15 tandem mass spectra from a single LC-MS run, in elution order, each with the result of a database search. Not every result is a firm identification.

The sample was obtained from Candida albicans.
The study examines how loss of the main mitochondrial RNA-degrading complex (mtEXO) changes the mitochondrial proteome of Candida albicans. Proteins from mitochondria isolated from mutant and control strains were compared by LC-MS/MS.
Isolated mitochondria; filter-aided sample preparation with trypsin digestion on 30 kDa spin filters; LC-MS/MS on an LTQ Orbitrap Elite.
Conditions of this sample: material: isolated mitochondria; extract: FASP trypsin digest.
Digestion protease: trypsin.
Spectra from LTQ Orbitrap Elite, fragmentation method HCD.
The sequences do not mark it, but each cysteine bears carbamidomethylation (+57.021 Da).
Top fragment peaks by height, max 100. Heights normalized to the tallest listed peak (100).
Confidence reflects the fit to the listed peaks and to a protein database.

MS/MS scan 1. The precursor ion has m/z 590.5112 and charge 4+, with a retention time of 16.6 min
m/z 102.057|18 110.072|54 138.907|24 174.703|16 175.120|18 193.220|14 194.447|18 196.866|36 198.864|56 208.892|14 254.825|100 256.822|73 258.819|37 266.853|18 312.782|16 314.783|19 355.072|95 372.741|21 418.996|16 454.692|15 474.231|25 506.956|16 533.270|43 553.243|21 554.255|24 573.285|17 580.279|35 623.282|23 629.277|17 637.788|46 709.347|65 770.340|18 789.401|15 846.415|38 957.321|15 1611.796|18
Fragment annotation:
175.12: y1
709.35: y7
846.42: y8
580.28: y11^2
637.79: y12^2
554.26: b5
770.34: b7
629.28: y12-NH3^2
623.28: b6-H2O
102.06: imm. E
110.07: imm. H
Candidate peptides: {"LTHDSSENSNDGQQHSTSTASR": "strong, 90%"}
Calculated monoisotopic mass: 2358.0068 Da
Precursor error: +3.8 ppm
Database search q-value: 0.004
Taxon: Candida albicans

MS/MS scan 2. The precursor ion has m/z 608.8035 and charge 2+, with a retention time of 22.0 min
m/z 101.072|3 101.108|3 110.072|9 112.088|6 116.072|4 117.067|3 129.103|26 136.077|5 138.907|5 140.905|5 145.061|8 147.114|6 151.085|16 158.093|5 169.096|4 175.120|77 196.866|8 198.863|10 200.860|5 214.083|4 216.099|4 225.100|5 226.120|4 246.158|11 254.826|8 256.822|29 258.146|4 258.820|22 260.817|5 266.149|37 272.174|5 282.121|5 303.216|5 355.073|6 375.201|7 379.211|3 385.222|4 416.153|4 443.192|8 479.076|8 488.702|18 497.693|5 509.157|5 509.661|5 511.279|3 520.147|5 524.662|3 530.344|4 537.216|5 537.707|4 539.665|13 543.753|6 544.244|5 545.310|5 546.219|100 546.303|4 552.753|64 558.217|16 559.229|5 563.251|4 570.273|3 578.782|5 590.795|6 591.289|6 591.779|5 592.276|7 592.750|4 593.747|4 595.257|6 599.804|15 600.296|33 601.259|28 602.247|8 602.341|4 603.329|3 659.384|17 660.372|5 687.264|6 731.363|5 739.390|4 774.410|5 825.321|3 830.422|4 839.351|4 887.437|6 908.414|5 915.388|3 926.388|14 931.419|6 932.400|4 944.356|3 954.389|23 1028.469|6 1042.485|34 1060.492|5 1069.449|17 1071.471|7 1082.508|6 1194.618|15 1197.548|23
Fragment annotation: no ion series assigned
Candidate peptides: no peptide assigned

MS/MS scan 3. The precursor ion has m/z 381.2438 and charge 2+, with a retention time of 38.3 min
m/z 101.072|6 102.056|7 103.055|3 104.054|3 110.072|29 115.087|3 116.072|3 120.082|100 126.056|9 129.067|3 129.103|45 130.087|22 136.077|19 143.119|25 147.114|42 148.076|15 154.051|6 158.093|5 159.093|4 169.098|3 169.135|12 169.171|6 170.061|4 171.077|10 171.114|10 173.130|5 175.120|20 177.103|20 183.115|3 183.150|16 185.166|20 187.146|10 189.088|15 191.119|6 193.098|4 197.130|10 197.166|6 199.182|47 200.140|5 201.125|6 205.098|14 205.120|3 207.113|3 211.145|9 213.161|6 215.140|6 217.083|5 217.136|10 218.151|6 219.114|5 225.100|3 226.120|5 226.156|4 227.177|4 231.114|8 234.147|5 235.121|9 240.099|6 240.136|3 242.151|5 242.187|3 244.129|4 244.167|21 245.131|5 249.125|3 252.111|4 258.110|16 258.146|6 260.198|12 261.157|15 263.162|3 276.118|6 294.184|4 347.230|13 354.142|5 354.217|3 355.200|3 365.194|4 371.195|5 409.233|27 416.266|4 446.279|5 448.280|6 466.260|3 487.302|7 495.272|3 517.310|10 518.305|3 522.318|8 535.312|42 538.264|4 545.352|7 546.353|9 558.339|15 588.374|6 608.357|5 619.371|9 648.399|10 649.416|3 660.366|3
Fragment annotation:
147.11: y1
260.20: y2
347.23: y3
448.28: y4
535.31: y5
648.40: y6
227.18: b2
129.10: y1-H2O
130.09: y1-NH3
242.19: y2-H2O
199.18: a2
Candidate peptides: {"LISTSLK": "strong, 90%"}
Calculated monoisotopic mass: 760.4695 Da
Precursor error: +4.7 ppm
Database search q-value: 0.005
Taxon: Candida albicans

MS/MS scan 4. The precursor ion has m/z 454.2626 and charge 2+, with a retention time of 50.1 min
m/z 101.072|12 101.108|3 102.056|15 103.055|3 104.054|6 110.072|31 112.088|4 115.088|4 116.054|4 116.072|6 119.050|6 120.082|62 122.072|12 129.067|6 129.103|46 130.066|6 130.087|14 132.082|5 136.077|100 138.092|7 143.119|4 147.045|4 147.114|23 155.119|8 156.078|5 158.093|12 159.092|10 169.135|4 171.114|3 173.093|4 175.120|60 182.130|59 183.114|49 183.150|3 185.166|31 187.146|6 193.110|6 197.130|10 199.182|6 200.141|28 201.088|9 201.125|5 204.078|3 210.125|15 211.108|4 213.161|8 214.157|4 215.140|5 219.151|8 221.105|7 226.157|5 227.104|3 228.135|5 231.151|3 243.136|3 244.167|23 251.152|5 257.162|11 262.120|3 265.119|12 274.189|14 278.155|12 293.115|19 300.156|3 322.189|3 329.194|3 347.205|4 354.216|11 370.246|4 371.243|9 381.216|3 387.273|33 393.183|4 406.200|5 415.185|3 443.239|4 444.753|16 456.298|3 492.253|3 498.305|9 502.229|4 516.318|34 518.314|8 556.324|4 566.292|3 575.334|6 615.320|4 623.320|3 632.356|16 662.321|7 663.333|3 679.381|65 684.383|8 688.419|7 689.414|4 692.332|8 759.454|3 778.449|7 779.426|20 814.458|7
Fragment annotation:
175.12: y1
274.19: y2
371.24: y3
518.31: y4
632.36: y5
779.43: y6
158.09: y1-NH3
257.16: y2-NH3
354.22: y3-NH3
101.11: a1
112.09: imm. R-NH3
120.08: imm. F
Candidate peptides: {"KFNFPVR": "strong, 95%"}
Calculated monoisotopic mass: 906.5076 Da
Precursor error: +3.4 ppm
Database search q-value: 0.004
Taxon: Candida albicans
Another precursor seems to contribute: QVYELVR, 2+, precursor 453.76. Ions: b2 228.14, y3 387.27, y4 516.32, y5 679.38, y6 778.45

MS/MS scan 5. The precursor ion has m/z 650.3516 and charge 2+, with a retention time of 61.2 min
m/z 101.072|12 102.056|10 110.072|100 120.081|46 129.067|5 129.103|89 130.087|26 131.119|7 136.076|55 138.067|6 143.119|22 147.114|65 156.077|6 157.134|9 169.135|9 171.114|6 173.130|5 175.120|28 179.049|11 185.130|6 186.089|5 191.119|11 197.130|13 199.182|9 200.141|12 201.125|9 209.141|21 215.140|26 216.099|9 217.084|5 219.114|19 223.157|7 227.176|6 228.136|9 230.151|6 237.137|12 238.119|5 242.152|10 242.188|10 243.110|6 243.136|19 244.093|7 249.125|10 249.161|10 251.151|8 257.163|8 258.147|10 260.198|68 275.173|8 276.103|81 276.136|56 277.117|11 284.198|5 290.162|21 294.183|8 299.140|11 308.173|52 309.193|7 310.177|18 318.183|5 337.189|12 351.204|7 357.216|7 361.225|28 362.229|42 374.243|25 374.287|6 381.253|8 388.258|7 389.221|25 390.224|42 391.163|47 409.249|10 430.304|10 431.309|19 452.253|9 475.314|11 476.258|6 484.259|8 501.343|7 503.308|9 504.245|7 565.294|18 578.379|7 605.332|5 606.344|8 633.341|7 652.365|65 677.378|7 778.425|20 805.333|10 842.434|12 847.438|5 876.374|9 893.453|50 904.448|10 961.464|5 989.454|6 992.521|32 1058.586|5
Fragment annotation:
175.12: y1
606.34: y5
677.38: y6
778.43: y7
893.45: y8
992.52: y9
565.29: y10^2
171.11: b2
308.17: b3
257.16: y2-NH3
290.16: b3-H2O
143.12: a2
110.07: imm. H
120.08: imm. F
Candidate peptides: {"GLHVDTAANFVR": "strong, 90%"}
Calculated monoisotopic mass: 1298.6731 Da
Precursor error: +11.9 ppm
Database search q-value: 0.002
Taxon: Candida albicans

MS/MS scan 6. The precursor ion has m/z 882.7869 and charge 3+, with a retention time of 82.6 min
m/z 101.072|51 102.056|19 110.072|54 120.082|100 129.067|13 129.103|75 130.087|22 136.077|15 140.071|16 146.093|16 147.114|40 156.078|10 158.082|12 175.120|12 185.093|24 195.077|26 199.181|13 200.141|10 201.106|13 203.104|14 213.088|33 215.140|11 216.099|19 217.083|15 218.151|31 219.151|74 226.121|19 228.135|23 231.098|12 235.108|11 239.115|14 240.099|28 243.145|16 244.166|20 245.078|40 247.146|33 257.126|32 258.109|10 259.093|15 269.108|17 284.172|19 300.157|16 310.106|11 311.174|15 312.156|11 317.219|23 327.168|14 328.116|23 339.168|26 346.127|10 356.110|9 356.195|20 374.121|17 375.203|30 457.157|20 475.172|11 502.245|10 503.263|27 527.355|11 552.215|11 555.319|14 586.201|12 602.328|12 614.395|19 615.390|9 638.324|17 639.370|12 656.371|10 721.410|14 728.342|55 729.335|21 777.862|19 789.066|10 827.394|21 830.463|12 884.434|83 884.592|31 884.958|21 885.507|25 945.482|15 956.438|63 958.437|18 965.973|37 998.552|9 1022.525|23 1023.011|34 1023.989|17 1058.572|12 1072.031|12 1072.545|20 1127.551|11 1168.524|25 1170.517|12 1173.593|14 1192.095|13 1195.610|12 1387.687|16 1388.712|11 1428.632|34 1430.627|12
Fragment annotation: no ion series assigned
Candidate peptides: no confident match

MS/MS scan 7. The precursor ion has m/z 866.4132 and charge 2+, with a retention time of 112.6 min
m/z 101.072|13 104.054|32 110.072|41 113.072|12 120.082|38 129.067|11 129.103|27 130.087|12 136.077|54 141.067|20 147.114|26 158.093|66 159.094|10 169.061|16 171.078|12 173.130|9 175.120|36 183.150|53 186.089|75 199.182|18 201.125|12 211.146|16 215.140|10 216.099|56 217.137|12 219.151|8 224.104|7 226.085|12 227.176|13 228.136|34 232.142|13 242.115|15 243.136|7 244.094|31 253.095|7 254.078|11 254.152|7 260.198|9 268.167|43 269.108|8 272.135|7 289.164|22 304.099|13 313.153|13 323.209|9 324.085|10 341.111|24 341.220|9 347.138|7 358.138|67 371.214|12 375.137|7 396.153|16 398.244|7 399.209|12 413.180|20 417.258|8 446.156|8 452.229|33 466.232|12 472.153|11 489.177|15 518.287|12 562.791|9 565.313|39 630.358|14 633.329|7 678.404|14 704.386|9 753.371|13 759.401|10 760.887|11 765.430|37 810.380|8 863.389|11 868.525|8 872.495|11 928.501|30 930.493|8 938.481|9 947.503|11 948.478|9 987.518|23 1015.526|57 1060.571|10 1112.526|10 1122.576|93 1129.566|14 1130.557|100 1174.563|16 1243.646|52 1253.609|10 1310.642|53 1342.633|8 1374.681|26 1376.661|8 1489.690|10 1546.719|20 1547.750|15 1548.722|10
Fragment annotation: no ion series assigned
Candidate peptides: unidentified

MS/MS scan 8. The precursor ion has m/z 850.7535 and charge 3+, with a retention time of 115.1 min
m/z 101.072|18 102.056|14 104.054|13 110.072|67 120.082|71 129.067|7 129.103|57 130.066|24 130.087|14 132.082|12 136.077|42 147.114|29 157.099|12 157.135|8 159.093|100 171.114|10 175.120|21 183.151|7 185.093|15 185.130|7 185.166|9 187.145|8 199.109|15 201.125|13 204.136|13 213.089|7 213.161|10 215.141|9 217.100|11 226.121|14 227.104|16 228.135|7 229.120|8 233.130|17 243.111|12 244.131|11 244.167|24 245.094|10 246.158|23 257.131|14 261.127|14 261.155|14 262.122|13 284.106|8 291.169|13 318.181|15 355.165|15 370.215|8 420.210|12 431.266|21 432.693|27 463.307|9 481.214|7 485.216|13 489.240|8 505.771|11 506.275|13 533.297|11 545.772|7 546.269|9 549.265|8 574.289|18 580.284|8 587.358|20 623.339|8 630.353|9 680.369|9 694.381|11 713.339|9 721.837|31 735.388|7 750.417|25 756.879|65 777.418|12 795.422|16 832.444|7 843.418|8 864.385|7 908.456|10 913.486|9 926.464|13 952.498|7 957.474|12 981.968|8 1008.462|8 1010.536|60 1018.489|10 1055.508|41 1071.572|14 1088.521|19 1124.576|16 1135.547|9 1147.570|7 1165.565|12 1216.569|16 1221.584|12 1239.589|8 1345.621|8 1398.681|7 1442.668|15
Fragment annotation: no ion series assigned
Candidate peptides: unidentified

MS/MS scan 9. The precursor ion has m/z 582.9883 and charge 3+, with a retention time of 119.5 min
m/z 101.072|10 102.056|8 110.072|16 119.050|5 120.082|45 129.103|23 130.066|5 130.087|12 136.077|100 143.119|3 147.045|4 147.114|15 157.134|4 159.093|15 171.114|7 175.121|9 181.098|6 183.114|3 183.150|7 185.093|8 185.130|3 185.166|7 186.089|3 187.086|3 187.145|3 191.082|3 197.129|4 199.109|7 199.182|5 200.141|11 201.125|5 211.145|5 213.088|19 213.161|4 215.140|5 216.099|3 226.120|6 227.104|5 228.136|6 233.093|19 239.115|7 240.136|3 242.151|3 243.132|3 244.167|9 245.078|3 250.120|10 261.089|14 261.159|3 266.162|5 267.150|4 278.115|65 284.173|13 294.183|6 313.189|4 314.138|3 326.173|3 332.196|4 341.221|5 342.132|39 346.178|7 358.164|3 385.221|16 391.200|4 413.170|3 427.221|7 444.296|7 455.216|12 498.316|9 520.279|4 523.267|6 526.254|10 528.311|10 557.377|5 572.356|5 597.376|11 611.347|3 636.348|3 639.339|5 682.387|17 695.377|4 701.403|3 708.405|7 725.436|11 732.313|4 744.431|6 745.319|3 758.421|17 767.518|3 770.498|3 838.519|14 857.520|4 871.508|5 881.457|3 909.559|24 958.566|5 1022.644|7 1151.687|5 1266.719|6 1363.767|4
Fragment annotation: no ion series assigned
Candidate peptides: no reliable match

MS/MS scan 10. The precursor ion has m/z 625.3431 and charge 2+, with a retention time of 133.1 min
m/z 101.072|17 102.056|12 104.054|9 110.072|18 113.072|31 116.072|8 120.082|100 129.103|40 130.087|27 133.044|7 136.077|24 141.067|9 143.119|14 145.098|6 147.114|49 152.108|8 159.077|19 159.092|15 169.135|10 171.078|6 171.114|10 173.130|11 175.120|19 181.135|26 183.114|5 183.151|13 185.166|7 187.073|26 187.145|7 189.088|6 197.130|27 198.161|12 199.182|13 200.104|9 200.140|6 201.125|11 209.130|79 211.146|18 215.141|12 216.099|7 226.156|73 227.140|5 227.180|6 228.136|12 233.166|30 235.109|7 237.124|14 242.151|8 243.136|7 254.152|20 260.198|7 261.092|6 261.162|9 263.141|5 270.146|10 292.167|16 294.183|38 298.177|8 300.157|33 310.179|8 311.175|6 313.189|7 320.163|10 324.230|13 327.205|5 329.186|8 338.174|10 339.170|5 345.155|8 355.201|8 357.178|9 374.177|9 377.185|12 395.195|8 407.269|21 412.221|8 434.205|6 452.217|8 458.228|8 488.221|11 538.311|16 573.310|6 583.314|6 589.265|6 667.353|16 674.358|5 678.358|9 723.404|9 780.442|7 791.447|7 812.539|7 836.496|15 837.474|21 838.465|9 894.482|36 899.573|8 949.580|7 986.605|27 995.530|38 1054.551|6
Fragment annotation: no ion series assigned
Candidate peptides: not identified

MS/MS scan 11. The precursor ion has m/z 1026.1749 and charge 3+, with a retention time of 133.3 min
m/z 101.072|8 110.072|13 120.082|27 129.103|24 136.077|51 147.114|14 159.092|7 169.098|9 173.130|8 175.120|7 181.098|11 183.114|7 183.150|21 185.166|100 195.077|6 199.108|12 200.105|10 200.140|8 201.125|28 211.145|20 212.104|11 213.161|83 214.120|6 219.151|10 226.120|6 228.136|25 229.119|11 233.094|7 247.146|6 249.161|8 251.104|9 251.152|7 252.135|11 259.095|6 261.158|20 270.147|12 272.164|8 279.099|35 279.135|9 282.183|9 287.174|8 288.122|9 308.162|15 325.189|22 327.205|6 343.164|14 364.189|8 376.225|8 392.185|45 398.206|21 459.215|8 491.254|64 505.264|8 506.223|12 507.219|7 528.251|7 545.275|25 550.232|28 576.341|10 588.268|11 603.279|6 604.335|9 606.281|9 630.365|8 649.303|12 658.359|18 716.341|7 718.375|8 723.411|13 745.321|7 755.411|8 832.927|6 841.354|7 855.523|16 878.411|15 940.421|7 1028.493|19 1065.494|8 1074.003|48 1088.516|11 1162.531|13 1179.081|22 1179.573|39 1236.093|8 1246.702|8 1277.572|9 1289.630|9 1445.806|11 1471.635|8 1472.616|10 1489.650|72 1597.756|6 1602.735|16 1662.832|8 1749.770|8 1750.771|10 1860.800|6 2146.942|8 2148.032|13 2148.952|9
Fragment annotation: no ion series assigned
Candidate peptides: unassigned

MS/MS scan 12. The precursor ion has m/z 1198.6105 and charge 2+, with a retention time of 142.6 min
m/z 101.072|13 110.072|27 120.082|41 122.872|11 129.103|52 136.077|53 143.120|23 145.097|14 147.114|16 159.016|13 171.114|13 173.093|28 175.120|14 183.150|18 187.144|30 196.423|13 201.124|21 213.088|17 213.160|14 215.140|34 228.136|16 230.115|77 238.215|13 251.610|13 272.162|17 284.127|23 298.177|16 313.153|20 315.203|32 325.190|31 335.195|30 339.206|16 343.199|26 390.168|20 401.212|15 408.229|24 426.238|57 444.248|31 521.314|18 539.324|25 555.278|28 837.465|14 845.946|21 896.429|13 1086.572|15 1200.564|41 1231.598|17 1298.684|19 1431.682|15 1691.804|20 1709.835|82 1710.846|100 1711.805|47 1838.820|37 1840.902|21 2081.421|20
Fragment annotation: no ion series assigned
Candidate peptides: none found

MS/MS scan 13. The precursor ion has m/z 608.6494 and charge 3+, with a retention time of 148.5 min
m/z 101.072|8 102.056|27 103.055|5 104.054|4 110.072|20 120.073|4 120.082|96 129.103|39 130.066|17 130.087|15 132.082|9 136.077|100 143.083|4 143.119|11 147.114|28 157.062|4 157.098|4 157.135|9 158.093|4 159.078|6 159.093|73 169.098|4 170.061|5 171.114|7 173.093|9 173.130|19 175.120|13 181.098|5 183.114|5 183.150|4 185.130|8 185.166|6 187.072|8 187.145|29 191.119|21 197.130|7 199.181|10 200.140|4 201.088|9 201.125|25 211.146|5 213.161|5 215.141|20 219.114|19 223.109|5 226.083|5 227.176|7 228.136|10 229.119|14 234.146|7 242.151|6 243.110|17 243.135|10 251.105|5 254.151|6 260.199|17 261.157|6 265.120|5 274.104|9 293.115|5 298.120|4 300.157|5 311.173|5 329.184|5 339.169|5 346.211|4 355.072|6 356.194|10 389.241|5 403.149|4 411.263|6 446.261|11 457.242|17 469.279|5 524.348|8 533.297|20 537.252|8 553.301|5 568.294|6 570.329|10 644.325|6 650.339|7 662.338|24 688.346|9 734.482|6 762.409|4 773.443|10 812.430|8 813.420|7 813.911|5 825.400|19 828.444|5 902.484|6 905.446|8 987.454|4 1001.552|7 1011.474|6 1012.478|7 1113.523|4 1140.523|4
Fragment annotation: no ion series assigned
Candidate peptides: not identified
Part of the spectrum fits: TLNQIIEWYESGELK, 3+, precursor 608.32. Ions: y1 147.11, b2 215.14, y2 260.20, b3 329.18, y3 389.24, y4 446.26, b4 457.24, y5 533.30, y6 662.34, y7 825.40, y8 1011.47, y9 1140.52

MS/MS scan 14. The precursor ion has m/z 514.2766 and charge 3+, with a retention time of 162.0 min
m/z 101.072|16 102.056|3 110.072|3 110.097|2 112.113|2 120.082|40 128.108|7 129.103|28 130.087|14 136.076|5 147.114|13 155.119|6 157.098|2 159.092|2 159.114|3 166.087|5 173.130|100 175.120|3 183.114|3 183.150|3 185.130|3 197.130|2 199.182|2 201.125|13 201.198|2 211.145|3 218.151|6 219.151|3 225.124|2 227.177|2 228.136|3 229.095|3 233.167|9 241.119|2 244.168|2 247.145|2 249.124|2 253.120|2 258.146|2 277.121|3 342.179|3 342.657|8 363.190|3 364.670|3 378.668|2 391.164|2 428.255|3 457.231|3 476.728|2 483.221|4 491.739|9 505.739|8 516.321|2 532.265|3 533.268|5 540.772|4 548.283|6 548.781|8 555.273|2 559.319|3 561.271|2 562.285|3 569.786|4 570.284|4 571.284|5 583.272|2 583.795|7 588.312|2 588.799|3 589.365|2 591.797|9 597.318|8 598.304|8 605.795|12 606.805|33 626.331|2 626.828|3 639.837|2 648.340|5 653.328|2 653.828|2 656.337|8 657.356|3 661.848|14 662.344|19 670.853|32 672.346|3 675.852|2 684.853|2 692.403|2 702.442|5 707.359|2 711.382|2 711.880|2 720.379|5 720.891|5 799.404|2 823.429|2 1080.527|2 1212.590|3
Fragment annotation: no ion series assigned
Candidate peptides: no peptide assigned

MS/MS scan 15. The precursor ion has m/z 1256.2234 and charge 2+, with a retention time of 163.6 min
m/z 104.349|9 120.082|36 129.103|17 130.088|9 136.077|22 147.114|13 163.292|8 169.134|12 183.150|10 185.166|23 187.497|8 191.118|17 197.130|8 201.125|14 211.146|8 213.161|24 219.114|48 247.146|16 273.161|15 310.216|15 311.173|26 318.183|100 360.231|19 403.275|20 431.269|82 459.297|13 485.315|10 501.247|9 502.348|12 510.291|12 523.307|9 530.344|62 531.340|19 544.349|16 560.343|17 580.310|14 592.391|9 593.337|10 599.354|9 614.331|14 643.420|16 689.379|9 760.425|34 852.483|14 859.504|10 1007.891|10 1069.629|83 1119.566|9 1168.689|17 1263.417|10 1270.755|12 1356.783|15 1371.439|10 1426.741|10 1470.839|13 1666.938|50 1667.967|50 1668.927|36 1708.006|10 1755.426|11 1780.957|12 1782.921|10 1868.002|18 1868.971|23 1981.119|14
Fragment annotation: no ion series assigned
Candidate peptides: unknown
Part of the spectrum fits: AFVLVISNPVNSTVPIVAETLQAK, 2+, precursor 1255.72. Ions: y1 147.11, b2 219.11, b3 318.18, b4 431.27, y5 560.34, b6 643.42, y6 689.38, y7 760.43, y10 1069.63, y11 1168.69, y16 1666.94, y18 1868.00